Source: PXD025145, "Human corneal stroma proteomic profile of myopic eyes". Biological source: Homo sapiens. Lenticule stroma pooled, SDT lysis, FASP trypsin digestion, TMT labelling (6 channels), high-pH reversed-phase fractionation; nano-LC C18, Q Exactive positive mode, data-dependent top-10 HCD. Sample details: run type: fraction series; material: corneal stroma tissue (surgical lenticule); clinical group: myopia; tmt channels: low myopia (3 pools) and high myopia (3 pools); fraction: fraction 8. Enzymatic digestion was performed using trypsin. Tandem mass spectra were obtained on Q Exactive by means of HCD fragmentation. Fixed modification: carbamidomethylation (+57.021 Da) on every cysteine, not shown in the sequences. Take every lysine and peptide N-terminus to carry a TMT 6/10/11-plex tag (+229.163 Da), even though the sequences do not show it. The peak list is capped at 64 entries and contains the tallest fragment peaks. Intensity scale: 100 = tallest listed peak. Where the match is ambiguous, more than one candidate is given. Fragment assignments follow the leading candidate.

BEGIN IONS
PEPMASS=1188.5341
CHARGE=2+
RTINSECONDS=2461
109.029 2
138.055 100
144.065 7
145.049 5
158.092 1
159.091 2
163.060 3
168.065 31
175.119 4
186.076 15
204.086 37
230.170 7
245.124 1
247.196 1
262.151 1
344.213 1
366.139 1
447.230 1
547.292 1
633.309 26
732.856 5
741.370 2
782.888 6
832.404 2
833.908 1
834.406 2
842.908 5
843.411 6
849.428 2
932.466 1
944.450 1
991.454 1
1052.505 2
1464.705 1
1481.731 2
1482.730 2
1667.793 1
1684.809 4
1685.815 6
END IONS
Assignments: 175.12 (y1+ +R) | 262.15 (y2+ +S) | 447.23 (y4+ +GQ) | 633.31 (y5+ +W) | 991.45 (y9+) | 344.21 (b1+ +N) | 849.43 (b6+) | 158.09 (y1-NH3+) | 245.12 (y2-NH3+) | 832.40 (b6-NH3+) | 138.06 (ox HexNAc fragment) | 144.07 (ox HexNAc fragment) | 168.07 (ox HexNAc-2H2O) | 186.08 (ox HexNAc-H2O) | 204.09 (ox HexNAc) | 366.14 (ox HexHexNAc) | 741.37 (Y0++) | 842.91 (Y1++) | 944.45 (Y2++) | 1481.73 (Y0+) | 1684.81 (Y1+) | 159.09 (Imm-W) | 230.17 (tag ion) | 843.41 (Y1++ iso1) | 1482.73 (Y0+ iso1) | 1685.82 (Y1+ iso1)
Proposed peptide: N[+892.3172]FTAADWGQSR selected as M+2 (high)
Modifications: an N-glycan of composition HexNAc2Hex3 on N1
Chemical formula: C96[13C]4H153N20[15N]O45
Calculated monoisotopic mass: 2373.0434 Da
Explained intensity: 89%
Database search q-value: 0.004
Protein match: Collagen alpha-1(VI) chain (COL6A1, P12109)
Species: Homo sapiens
Measured neutral mass: 2375.054 Da (M+2 peak)